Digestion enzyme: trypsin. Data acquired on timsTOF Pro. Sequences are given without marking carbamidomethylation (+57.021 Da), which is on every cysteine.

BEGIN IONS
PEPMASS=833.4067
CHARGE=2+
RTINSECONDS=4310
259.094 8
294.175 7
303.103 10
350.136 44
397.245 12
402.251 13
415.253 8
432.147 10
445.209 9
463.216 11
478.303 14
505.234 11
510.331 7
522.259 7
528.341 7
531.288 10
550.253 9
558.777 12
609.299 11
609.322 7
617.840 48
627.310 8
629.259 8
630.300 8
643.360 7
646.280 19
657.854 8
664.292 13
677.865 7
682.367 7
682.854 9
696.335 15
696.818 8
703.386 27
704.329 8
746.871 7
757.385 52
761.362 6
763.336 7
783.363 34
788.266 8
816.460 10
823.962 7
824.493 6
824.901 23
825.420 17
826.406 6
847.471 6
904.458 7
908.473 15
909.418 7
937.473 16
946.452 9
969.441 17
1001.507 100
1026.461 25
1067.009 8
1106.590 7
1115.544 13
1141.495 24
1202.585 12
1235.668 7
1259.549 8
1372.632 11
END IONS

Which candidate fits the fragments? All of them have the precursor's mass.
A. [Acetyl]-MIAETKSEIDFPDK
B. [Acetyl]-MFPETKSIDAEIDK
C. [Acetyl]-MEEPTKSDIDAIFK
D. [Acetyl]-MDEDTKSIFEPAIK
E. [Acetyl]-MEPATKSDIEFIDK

The answer is C. Looking at matched b and y ions, we get 1 for A, 1 for B, 9 for C, 1 for D and 3 for E.

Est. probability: 0.99
Annotated peaks: b2 = 303.103, b3 = 432.147, y4 = 478.303, y11-NH3 2+ = 609.322, y11 2+ = 617.840, y12 2+ = 682.367, y13 2+ = 746.871, precursor-NH3 2+ = 824.901, y8 = 908.473, b11 = 1259.549, b12 = 1372.632